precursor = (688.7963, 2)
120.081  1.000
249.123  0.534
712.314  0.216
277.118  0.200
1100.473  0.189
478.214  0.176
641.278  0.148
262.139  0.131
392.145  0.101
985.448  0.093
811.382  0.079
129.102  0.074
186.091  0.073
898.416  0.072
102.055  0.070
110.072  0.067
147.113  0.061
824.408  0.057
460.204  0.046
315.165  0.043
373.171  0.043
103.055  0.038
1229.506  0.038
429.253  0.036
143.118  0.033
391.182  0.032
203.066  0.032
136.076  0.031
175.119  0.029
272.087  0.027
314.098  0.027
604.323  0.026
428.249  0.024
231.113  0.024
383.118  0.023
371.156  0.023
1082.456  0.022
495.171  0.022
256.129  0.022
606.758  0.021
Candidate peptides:
#1 FEDSSVAYSEDK | 99%
Modified residues: none | Molecular formula: C59H85N13O25 | Monoisotopic mass: 1375.5780 Da | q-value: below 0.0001 | Measured neutral mass: 1375.578 Da
Ions assigned: y(1)+ (147.113), y(2)+ (262.139), y(3)+ (391.182), y(4)+ (478.214), y(5)+ (641.278), y(6)+ (712.314), y(7)+ (811.382), y(8)+ (898.416), y(9)+ (985.448), y(10)+ (1100.473), y(11)+ (1229.506), b(2)+ (277.118), b(3)+ (392.145), y(1)-H2O+ (129.102), y(3)-H2O+ (373.171), y(4)-H2O+ (460.204), y(10)-H2O+ (1082.456), a(2)+ (249.123), internal DS (203.066), internal YSED (495.171), Imm-E (102.055), Imm-F (120.081), Imm-Y (136.076)

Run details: Organism(s): Dicentrarchus labrax. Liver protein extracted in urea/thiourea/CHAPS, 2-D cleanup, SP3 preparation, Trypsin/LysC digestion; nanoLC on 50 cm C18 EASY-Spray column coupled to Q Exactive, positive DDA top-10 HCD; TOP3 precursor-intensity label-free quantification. Sample conditions: material: liver; time: 85 days of feeding. The digest was prepared with trypsin. These spectra were measured on Q Exactive.